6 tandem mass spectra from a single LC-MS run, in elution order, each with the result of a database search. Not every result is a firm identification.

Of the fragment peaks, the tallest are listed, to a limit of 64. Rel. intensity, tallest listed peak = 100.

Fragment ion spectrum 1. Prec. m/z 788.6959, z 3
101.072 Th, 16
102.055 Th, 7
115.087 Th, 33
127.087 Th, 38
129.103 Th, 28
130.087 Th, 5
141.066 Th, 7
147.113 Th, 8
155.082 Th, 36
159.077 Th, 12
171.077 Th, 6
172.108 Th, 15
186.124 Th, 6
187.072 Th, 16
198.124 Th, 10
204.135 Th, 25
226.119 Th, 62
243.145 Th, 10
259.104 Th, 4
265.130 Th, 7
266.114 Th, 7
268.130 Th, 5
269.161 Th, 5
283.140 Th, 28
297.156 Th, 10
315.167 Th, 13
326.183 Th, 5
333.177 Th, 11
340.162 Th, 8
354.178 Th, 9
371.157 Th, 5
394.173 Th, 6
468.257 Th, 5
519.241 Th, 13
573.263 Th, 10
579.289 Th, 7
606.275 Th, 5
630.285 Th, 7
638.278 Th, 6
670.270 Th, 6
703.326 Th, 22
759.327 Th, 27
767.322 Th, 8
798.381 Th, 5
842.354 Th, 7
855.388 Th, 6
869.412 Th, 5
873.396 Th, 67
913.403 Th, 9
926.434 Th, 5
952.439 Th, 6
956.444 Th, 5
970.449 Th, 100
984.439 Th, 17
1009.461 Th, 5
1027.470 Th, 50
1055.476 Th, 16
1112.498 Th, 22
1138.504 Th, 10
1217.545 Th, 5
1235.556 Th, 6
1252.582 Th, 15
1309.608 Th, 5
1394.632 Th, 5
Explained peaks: 147.113: y1, 204.135: y2, 333.177: y3, 519.241: y5, 606.275: y6, 703.326: y7, 873.396: y9, 970.449: y10, 1027.470: y11, 1252.582: y13, 1309.608: y14, 187.072: b2, 573.263: b6, 630.285: b7, 759.327: b8, 913.403: b10, 984.439: b11, 1055.476: b12, 1112.498: b13, 1394.632: b16, 129.103: y1-H2O, 130.087: y1-NH3, 186.124: y2-H2O, 315.167: y3-H2O, 855.388: y9-H2O, 952.439: y10-H2O, 1009.461: y11-H2O, 1138.504: y12-NH3, 1235.556: y13-NH3, 159.077: a2, 956.444: a11, 127.087: internal PG-CO, 155.082: internal PG, 171.077: internal P(+15.99)G, 198.124: internal PQ-CO, 226.119: internal PQ, 243.145: internal NK, 259.104: internal SGN, 268.130: internal GPP(+15.99), 283.140: internal GPQ, 297.156: internal PGAA, 340.162: internal GPQG, 354.178: internal AGPQ, 371.157: internal PSGE, 101.072: immonium Q, 102.055: immonium E
Call: GESGNKGEPGAAGPQGPP(+15.99)GPSGEEGK
P(correct): 0.75

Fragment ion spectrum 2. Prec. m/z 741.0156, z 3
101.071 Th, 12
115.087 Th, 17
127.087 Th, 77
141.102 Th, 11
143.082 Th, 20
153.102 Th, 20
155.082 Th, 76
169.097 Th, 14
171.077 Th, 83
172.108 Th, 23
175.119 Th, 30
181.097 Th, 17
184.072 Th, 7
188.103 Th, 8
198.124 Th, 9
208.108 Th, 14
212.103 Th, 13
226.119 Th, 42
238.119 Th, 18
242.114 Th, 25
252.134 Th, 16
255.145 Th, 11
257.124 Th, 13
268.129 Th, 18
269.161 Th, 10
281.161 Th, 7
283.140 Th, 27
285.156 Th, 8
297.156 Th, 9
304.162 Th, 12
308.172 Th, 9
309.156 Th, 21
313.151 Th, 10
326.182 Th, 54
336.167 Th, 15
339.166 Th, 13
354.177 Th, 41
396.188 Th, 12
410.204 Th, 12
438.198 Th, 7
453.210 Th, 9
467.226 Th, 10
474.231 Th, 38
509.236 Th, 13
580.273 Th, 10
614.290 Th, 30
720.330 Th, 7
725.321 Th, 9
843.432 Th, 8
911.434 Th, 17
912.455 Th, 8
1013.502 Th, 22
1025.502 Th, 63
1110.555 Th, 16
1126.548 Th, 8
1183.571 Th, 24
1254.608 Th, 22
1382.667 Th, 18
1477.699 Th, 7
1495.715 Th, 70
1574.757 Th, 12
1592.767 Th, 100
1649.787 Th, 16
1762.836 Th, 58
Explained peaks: 175.119: y1, 304.162: y2, 181.097: y3^2, 242.114: b3, 396.188: b5
Call: GSPGPTGTPGDTGPPGLQ(+0.98)GMPGER
P(correct): 0.20
Lower-ranked matches: GSPGPTGTPGDTGPPGLQGMPGER with an M+1 precursor, 0.15

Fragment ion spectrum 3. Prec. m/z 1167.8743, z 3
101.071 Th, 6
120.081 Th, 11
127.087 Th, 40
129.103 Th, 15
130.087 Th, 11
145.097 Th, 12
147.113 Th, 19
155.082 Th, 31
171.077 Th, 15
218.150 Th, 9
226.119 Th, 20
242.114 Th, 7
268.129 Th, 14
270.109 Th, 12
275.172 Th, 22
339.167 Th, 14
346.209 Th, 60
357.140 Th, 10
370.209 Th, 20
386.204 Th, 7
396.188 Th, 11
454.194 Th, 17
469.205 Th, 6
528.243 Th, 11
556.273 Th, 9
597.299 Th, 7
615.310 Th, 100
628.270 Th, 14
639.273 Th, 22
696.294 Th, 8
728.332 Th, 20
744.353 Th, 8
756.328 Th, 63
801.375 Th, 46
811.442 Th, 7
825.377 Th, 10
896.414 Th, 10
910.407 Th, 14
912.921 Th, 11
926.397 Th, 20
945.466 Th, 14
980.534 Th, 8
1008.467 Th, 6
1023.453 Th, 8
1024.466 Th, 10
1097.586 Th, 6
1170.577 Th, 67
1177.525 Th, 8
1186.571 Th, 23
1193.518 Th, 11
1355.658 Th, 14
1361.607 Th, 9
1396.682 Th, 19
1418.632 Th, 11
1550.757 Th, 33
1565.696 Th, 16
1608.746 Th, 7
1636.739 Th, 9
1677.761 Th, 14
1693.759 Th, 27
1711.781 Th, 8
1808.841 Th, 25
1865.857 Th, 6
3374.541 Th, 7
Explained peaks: -
Call: no peptide assigned

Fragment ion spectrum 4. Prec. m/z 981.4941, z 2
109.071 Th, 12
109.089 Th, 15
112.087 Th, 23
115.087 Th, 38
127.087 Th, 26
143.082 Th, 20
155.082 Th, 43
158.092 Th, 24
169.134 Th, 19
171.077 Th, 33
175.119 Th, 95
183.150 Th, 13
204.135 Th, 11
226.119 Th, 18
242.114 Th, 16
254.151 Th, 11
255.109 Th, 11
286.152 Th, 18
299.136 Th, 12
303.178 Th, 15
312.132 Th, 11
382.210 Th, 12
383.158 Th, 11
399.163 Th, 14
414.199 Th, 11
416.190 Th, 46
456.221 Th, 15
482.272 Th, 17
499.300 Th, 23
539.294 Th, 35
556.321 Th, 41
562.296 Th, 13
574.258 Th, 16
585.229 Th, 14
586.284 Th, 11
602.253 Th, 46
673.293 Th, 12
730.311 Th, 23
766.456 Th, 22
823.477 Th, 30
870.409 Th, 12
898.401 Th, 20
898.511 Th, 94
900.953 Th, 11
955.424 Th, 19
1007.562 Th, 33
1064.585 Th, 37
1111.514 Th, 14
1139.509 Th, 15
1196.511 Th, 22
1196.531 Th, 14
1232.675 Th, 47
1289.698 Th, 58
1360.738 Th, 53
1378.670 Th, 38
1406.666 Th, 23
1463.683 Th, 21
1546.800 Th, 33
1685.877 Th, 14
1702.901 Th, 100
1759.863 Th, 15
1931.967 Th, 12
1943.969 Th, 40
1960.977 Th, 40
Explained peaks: 175.119: y1, 303.178: y3, 499.300: y5, 556.321: y6, 766.456: y8, 823.477: y9, 1007.562: y11, 1064.585: y12, 1232.675: y14, 1289.698: y15, 1360.738: y16, 1546.800: y18, 1702.901: y19, 416.190: b4, 602.253: b6, 673.293: b7, 730.311: b8, 898.401: b10, 955.424: b11, 1139.509: b13, 1196.531: b14, 1406.666: b16, 1463.683: b17, 158.092: y1-NH3, 286.152: y3-NH3, 482.272: y5-NH3, 539.294: y6-NH3, 1685.877: y19-NH3, 900.953: y20-NH3^2, 399.163: b4-NH3, 585.229: b6-NH3, 574.258: a6, 870.409: a10, 1111.514: a13, 1378.670: a16, 127.087: internal GP-CO, 143.082: internal GP(+15.99)-CO, 155.082: internal GP, 171.077: internal GP(+15.99), 226.119: internal AGP, 242.114: internal AGP(+15.99), 254.151: internal GPV, 299.136: internal GP(+15.99)AG, 112.087: immonium R-NH3
Call: SGDRGEAGPAGP(+15.99)AGPIGPVGAR
P(correct): 0.75

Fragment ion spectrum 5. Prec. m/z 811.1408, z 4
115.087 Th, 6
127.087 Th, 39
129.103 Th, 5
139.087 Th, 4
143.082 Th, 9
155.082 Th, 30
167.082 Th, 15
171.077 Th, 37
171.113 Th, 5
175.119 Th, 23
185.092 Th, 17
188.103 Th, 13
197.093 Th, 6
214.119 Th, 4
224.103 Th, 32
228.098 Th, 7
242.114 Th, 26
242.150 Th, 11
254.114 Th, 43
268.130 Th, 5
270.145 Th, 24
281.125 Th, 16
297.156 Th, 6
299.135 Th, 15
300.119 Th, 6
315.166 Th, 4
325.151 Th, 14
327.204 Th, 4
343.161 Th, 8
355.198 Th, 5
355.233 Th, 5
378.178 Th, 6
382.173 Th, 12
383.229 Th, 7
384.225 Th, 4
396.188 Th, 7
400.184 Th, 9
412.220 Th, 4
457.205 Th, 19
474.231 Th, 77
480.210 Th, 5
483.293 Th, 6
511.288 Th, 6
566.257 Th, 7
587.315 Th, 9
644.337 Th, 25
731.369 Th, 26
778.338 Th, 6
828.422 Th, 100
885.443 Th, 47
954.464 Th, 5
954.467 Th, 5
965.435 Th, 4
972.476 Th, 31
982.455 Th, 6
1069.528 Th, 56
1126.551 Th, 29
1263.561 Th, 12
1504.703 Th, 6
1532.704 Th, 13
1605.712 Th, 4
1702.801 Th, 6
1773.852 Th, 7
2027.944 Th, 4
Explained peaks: 175.119: y1, 474.231: y4, 587.315: y5, 644.337: y6, 731.369: y7, 828.422: y8, 885.443: y9, 972.476: y10, 1069.528: y11, 1126.551: y12, 155.082: b2, 242.114: b3, 299.135: b4, 396.188: b5, 566.257: b7, 778.338: b9, 1263.561: b14, 1532.704: b17, 1702.801: b19, 1773.852: b20, 457.205: y4-NH3, 954.464: y10-H2O, 224.103: b3-H2O, 281.125: b4-H2O, 378.178: b5-H2O, 2027.944: b23-NH3, 127.087: a2, 214.119: a3, 1504.703: a17, 143.082: internal P(+15.99)G-CO, 167.082: internal PS-H2O, 171.077: internal P(+15.99)G, 171.113: internal LG, 185.092: internal PS, 242.150: internal LGA, 268.130: internal GPP(+15.99), 270.145: internal P(+15.99)GV, 297.156: internal KGE-H2O, 300.119: internal GEP(+15.99), 315.166: internal KGE, 325.151: internal GPP(+15.99)G, 327.204: internal GVLG, 343.161: internal AP(+15.99)GT, 355.198: internal LGAP(+15.99), 383.229: internal P(+15.99)GVL, 400.184: internal P(+15.99)GTAG, 480.210: internal PP(+15.99)GPD, 511.288: internal P(+15.99)GVLGA
Call: GPSGPP(+15.99)GPDGNKGEP(+15.99)GVLGAP(+15.99)GTAGPSGPSGLP(+15.99)GER
P(correct): 0.70

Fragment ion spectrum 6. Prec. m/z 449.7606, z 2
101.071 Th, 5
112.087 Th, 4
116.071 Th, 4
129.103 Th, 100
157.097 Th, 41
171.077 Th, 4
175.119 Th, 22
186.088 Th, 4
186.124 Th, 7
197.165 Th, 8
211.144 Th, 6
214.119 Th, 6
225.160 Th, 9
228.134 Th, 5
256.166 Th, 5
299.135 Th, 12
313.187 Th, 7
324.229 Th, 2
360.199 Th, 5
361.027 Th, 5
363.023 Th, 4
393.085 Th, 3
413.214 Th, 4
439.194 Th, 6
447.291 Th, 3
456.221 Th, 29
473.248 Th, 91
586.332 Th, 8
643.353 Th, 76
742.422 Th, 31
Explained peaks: 175.119: y1, 360.199: y3, 473.248: y4, 586.332: y5, 643.353: y6, 742.422: y7, 157.097: b2, 256.166: b3, 313.187: b4, 456.221: y4-NH3, 129.103: a2, 171.077: internal P(+15.99)G, 186.088: internal GQ, 299.135: internal P(+15.99)GQ, 101.071: immonium Q, 112.087: immonium R-NH3
Call: GVVGLP(+15.99)GQR
P(correct): 0.90
Calculated monoisotopic mass: 897.5032 Da | Precursor error: +3.8 ppm | Backbone bonds with an ion: 6 of 8

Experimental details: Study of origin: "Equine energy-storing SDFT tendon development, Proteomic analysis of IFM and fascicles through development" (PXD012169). Sample from Equus caballus. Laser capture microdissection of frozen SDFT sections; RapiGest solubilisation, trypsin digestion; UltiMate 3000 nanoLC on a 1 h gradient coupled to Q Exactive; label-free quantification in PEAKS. Conditions of this sample: material: superficial digital flexor tendon fascicles; time: 1-2 years. The digest was prepared with trypsin. Source instrument: Q Exactive.